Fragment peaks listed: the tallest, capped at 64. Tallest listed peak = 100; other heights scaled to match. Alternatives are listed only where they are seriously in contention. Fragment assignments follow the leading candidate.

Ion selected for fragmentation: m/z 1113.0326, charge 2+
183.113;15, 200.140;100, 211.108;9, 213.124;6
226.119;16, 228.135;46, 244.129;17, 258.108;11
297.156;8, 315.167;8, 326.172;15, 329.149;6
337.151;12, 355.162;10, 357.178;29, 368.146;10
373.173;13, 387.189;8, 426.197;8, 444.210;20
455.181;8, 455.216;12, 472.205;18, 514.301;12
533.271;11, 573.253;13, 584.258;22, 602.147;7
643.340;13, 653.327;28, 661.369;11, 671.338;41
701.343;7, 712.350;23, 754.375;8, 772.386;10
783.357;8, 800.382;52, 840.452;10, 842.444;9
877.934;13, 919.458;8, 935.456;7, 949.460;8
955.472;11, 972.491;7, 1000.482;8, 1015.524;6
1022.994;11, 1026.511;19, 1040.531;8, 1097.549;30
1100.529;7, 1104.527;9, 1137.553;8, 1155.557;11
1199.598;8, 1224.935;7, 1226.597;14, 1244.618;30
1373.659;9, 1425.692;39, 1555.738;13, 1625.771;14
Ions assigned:
200.140 → a2
800.382 → b7
228.135 → b2
671.338 → b6
1425.692 → y12
357.178 → b3
653.327 → b6-H2O
712.350 → int. PEVEEK
584.258 → int. PEVEE
444.210 → a4
472.205 → b4
244.129 → int. DK
326.172 → int. PEV
1625.771 → y14
643.340 → a6
877.934 → b15++
373.173 → int. EDK
455.216 → int. EPEV
258.108 → int. DAA
772.386 → a7
355.162 → int. EDK-H2O
1104.527 → p-NH3++
842.444 → y7
211.108 → b2-NH3
455.181 → b4-NH3
1199.598 → y10
387.189 → int. EEK
783.357 → b7-NH3
315.167 → int. DKA
1100.529 → y9
329.149 → y2
Match: NIEDKAEPEVEEKKDAAFY - 0.99
PTMs: none | Theoretical neutral mass: 2224.0536 Da | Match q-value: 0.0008 | From protein: Protein LSM14 homolog car-1 (car-1, Q9XW17) | Position in protein: 211-229 | Species: Caenorhabditis elegans

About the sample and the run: This one is from Caenorhabditis elegans. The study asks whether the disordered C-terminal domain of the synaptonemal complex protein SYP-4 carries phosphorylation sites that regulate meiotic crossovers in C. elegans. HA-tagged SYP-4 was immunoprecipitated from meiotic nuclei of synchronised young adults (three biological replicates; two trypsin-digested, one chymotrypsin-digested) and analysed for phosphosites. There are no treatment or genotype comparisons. The sample: strain: syp-4::ha(ie29); gfp::cosa-1(meIs8); genotype: HA-tagged SYP-4, GFP-tagged COSA-1; material: meiotic nuclei from germline; time: young adult (48 hours after L1); medium: peptone-enriched nematode growth medium with E. coli OP50; treatment: bait: anti-HA antibody (SYP-4::HA); extract: anti-HA immunoprecipitation, in-gel digestion. Enzymatic digestion was performed using chymotrypsin.